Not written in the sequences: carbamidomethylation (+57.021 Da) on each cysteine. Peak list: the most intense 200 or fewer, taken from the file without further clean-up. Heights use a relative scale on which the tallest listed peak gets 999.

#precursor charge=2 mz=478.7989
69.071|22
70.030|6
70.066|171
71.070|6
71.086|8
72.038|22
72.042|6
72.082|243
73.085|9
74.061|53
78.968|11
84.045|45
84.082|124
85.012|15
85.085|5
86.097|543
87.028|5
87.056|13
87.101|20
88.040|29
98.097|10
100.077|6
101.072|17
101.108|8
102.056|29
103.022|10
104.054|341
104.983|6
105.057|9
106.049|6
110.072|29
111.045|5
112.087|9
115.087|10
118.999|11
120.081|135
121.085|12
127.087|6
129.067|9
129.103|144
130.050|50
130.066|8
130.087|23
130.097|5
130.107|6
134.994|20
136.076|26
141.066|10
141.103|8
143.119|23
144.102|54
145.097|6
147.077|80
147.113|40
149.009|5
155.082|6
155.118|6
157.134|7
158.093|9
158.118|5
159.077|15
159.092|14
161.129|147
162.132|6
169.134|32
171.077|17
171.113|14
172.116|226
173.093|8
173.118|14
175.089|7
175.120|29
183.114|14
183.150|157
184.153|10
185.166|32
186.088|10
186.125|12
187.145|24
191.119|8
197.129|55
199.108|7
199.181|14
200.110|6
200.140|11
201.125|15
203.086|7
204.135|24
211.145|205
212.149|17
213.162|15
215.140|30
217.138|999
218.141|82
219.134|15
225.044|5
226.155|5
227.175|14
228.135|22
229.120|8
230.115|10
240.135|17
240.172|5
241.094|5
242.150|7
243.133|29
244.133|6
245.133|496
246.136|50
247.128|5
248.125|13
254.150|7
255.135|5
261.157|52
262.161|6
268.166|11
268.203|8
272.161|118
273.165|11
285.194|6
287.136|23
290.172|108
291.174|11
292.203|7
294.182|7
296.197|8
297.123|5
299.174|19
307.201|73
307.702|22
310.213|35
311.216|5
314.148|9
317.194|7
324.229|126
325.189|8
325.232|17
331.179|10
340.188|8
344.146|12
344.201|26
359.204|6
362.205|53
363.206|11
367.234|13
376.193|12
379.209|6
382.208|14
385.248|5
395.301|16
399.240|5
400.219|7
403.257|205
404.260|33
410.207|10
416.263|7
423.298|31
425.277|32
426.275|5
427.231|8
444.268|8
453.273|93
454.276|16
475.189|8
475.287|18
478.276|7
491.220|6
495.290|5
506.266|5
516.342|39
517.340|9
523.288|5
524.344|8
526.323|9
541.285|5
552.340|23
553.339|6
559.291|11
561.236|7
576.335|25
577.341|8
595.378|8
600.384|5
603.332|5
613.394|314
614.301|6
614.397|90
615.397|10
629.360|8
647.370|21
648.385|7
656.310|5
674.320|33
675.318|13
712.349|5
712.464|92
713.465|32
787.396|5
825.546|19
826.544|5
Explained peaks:
217.138 → a2
86.097 → imm(L/I)
245.133 → b2
104.054 → imm(M)
613.394 → y5
72.082 → imm(V)
403.257 → y3
211.145 → int(PI)
70.066 → imm(P)
183.150 → int(PI-28)
129.103 → y1-18
324.229 → int(PIL)
84.082 → imm(K-17)
272.161 → y2-18
290.172 → y2
712.464 → y6
614.397 → y5 M+1
218.141 → a2 M+1
307.201 → y5(2+)
197.129 → int(VP)
246.136 → b2 M+1
147.113 → y1
516.342 → y4
310.213 → int(LVP)
404.260 → y3 M+1
185.166 → int(LV-28)
169.134 → int(VP-28)
713.465 → y6 M+1
423.298 → int(LVPI)
344.201 → b3
130.087 → y1-17
307.702 → y5(2+) M+1
87.101 → imm(L/I) M+1
825.546 → y7
212.149 → int(PI) M+1
325.232 → int(PIL) M+1
213.162 → int(LV)
199.181 → int(IL-28)
227.175 → int(IL)
273.165 → y2-18 M+1
291.174 → y2 M+1
615.397 → y5 M+2
184.153 → int(PI-28) M+1
517.340 → y4 M+1
73.085 → imm(V) M+1
105.057 → imm(M) M+1
595.378 → y5-18
101.108 → imm(K)
71.070 → imm(P) M+1
85.085 → imm(K-17) M+1
826.544 → y7 M+1
385.248 → y3-18
311.216 → int(LVP) M+1
Top hit: MLVPILE[Methyl]K
Chance of being right: 0.85
Modifications: methylation on E7
Theoretical neutral mass: 955.5776 Da
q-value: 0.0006
Measured neutral mass: 955.583 Da
Residues the ladder does not order: none

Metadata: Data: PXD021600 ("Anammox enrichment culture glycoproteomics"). The study's record names Candidatus Kuenenia stuttgartensis and Candidatus Brocadia sapporoensis. The sample: material: enrichment culture biomass. Protease: trypsin. MS2 spectra: HCD, acquired on Q Exactive.